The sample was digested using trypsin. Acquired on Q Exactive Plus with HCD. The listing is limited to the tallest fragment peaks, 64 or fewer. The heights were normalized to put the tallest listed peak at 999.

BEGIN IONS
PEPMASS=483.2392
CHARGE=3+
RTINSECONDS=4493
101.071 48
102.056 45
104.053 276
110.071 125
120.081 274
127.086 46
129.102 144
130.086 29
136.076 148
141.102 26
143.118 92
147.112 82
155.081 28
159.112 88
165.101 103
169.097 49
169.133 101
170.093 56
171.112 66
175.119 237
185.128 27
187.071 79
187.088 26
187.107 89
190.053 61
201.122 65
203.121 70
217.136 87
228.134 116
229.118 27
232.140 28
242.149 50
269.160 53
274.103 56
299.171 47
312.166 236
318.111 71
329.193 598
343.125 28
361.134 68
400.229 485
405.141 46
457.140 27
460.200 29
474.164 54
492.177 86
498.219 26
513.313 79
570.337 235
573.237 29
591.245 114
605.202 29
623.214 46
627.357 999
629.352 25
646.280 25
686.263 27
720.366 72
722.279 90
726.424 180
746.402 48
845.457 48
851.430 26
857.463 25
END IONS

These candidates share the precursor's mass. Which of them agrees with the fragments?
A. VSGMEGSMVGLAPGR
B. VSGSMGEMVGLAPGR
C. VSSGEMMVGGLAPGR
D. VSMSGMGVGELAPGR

Candidate C.

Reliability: 0.99
Fragment annotation:
175.119: y_1 +R
232.140: y_2 +G
329.193: y_3 +P
165.101: y_3++
400.229: y_4 +A
513.313: y_5 +L
570.337: y_6 +G
627.357: y_7 +G
726.424: y_8 +V
857.463: y_9 +M
187.107: b_2 +VS
460.200: b_5 +SGE
591.245: b_6 +M
722.279: b_7 +M
312.166: y_3-NH3
169.097: b_2-H2O
573.237: b_6-H2O
159.112: a_2
127.086: int PG-CO
143.118: int GL-CO
155.081: int PG
171.112: int GL
185.128: int LA
187.071: int GE
228.134: int GGL
242.149: int GLA
274.103: int SGE
299.171: int GGLA
318.111: int GEM
361.134: int SSGE
405.141: int SGEM
102.056: imm. E
104.053: imm. M